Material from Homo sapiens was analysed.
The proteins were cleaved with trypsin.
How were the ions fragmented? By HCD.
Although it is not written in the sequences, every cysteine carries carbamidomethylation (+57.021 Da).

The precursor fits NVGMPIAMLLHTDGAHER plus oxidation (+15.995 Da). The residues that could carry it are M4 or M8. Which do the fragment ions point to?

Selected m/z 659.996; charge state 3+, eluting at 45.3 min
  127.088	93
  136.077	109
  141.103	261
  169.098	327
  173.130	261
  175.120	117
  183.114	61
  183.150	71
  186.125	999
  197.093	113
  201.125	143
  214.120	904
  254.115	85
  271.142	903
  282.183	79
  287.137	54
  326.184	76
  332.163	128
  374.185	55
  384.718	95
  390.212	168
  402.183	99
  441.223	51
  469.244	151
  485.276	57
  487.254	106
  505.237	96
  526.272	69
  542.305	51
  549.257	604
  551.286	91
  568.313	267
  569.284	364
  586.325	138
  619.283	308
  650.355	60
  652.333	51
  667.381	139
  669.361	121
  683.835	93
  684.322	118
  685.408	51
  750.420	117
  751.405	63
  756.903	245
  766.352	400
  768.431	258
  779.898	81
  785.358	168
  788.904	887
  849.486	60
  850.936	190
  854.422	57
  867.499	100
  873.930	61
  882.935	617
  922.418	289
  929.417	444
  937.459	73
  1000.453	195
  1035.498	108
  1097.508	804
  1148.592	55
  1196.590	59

There is a fit between b4 at 402.183, y12^2+ at 683.835 and y14^2+ at 788.904 and M8, and none between b4 at 402.183, y12^2+ at 683.835 and y14^2+ at 788.904 and M4. M8 is the modified position, so the peptide reads NVGMPIAM(+15.99)LLHTDGAHER.

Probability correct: 99%
Annotated peaks: y1 = 175.120, a2 = 186.125, b2-NH3 = 197.093, b2 = 214.120, b3-NH3 = 254.115, b3 = 271.142, int. PIA = 282.183, y2-NH3 = 287.137, int. IAM(+15.99) = 332.163, a4 = 374.185, b4 = 402.183, y3 = 441.223, int. PIAM(+15.99)L = 542.305, y5 = 569.284, y12^2+ = 683.835, y14-CH4SO^2+ = 756.903, y14-H2O^2+ = 779.898, y7 = 785.358, y14^2+ = 788.904, y16-CH4SO^2+ = 850.936, y15^2+ = 854.422, y16-H2O^2+ = 873.930, y16^2+ = 882.935, y8 = 922.418, y9 = 1035.498, y10 = 1148.592